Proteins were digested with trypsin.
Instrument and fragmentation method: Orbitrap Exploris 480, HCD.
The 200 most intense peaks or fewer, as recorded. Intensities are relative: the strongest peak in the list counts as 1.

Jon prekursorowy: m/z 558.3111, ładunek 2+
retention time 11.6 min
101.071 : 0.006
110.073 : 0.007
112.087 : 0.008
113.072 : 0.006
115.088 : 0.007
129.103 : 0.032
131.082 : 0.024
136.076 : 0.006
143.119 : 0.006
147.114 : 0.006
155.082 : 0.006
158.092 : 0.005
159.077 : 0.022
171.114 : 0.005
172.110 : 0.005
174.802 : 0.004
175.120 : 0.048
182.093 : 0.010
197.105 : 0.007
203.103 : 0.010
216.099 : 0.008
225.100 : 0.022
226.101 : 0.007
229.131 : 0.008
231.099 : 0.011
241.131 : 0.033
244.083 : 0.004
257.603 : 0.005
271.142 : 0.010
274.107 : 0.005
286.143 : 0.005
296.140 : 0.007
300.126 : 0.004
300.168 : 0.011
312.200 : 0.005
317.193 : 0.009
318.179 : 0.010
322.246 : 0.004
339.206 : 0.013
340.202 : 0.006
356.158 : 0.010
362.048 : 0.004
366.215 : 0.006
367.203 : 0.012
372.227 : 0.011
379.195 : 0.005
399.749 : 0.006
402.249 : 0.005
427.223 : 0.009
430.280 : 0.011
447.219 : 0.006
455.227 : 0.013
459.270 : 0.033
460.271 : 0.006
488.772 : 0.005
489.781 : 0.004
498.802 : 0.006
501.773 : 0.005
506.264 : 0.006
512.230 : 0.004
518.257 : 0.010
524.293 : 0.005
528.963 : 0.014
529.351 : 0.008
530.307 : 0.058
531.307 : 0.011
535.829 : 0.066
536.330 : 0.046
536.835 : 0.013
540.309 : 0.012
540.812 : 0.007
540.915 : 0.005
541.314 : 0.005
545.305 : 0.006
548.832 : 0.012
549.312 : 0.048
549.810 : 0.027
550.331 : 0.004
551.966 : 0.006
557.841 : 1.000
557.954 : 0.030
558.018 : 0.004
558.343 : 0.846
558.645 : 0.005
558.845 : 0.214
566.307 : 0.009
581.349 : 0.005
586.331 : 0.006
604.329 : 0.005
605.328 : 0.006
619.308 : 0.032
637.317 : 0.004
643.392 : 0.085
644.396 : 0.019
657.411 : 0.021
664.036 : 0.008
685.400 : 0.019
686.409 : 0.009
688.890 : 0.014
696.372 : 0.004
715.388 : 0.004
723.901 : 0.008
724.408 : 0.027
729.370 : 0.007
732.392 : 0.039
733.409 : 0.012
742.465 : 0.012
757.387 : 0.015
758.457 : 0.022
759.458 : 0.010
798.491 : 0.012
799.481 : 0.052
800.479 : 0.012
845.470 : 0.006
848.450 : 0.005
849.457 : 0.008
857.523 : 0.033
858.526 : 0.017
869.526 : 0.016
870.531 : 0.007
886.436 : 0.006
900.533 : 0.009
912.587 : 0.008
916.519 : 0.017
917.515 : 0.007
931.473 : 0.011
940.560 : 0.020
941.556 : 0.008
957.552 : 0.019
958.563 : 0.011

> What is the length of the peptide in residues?
The peptide is 11 residues long.

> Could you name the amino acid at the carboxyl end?
It is lysine (K).

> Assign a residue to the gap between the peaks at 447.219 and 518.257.
Gap 71.038: alanine (A), residue mass 71.037.

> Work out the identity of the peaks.
147.114 y1; 318.179 y3; 447.219 y4; 518.257 y5; 619.308 y6; 732.392 y7; 845.470 y8; 916.519 y9; 271.142 b3; 129.103 y1-H2O; 300.168 y3-H2O; 182.093 b2-H2O; 366.215 b4-H2O; 367.203 b4-NH3; 101.071 a1; 172.110 a2; 549.312 p-H2O++; 549.810 p-H2O++ isotope; 917.515 y9 isotope

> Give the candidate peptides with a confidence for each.
  QAAILTAEGNK	firm
Likely interfering peptide: TGDIEKVTTYGAHGPK (3+), giving 159.077 b2; 274.107 b3; 566.307 y6; 729.370 y7; 931.473 y9